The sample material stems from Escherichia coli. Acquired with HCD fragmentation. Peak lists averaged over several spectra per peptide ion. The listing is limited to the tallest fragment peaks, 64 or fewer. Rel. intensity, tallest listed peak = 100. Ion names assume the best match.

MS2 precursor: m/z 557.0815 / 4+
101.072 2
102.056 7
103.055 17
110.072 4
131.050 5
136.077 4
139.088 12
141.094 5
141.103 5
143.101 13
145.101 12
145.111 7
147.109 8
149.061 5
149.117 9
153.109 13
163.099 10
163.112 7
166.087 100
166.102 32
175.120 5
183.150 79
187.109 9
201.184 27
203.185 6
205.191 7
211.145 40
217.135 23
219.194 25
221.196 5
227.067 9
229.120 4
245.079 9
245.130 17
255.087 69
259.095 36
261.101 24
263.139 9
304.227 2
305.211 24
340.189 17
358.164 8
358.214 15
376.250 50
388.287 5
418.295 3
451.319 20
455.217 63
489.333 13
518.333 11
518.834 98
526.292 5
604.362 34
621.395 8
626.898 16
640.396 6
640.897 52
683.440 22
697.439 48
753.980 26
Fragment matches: y1 at 166.09, b4²⁺ at 518.83, int PIED at 455.22, b6²⁺ at 640.90, b1 at 376.25, b7²⁺ at 697.44, b3 at 604.36, b8²⁺ at 753.98, tag ion at 305.21, int PIE at 340.19, int PFL at 358.21, b2 at 489.33, int IED at 358.16, immonium E at 102.06
Best candidate: [iTRAQ8plex]-AIDK[iTRAQ8plex]PFLLPIEDVF 99%
Modified residues: an iTRAQ 8-plex tag on the N-terminus and an iTRAQ 8-plex tag on K4
Share of listed intensity explained: 45%
Order not fixed by the main ion series: P5-F6, P9-V13